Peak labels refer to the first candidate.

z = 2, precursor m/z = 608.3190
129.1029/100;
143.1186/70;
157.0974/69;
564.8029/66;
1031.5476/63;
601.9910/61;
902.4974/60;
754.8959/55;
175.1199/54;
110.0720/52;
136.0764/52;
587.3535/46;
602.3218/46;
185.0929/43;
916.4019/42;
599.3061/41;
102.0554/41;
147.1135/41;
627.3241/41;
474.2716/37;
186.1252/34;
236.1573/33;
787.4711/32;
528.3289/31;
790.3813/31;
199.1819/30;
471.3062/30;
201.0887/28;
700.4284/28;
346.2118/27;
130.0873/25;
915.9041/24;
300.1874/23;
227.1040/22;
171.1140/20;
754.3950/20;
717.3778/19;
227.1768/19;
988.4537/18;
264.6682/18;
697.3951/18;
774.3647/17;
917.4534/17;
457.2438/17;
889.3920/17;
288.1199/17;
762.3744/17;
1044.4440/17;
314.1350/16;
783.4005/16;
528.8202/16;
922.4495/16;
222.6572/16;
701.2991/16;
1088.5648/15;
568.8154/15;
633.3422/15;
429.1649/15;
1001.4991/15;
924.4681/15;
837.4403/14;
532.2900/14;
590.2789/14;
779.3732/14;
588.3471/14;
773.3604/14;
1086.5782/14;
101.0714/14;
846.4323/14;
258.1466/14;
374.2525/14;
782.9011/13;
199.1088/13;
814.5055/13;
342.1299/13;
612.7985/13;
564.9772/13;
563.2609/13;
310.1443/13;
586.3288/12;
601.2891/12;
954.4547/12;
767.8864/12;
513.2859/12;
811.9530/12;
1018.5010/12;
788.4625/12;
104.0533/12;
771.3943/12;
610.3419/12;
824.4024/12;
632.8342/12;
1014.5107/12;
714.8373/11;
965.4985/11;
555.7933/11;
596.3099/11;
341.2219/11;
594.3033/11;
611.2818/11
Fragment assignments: 147.1135 -> y1 +K | 346.2118 -> y3 +AQ | 474.2716 -> y4 +Q | 587.3535 -> y5 +I | 700.4284 -> y6 +L | 787.4711 -> y7 +S | 902.4974 -> y8 +D | 1031.5476 -> y9 +E | 564.8029 -> y10^2 +P | 185.0929 -> b2 +SP | 314.1350 -> b3 +E | 429.1649 -> b4 +D | 129.1029 -> y1-18 | 130.0873 -> y1-17 | 258.1466 -> y2-17 | 457.2438 -> y4-17 | 1014.5107 -> y9-17 | 555.7933 -> y10-18^2 | 157.0974 -> a2 | 599.3061 -> prec-18^2 | 342.1299 -> internal-PED | 101.0714 -> immonium Q | 102.0554 -> immonium E
Peptide call: SPEDSLIQAQK
Posterior probability: 0.99
Modified residues: none
Chemical formula: C51H86N14O20
Calculated monoisotopic mass: 1214.6143 Da
Cleavages seen: 9 of 10
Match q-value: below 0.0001
From protein: Cyclopropane-fatty-acyl-phospholipid synthase (DEACI_1474, A0A8S0VX35)
Position in protein: 142-152
Taxon: Acididesulfobacillus acetoxydans
Order taken from the database: A9-Q10

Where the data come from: Sample species: Acididesulfobacillus acetoxydans. Digested with trypsin. Peptides were fragmented with HCD and the spectra were recorded on Orbitrap Exploris 480.